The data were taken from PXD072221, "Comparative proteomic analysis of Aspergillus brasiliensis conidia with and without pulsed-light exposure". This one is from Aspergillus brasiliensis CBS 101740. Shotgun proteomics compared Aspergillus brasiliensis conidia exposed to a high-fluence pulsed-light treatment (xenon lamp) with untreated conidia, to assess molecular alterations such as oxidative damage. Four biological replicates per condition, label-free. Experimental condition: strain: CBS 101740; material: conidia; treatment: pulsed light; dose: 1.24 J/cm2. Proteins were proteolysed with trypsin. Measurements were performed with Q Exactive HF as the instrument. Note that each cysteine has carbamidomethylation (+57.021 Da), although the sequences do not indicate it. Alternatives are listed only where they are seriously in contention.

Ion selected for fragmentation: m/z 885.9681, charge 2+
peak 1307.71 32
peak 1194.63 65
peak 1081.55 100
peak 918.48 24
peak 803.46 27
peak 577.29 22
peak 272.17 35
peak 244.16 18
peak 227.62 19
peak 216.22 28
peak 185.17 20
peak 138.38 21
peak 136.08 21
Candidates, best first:
1) STGFALIYDSQEALKK [very likely, 90%]
PTMs: none; Elemental formula: C80H127N19O26; Precursor error: +0.9 ppm; Intensity explained: 67%; Bonds covered: 5 of 15; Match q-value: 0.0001; Source protein: 40S ribosomal protein S24 (ASPBRDRAFT_48888, A0A1L9U4J4); Protein positions: 44-59; Species: Aspergillus brasiliensis; Order not fixed by the main ion series: S1-A5, S10-K16
Explained peaks:
y9 1081.55
y10 1194.63
y11 1307.71
y7 803.46
y8 918.48
b6 577.29
imm(Y) 136.08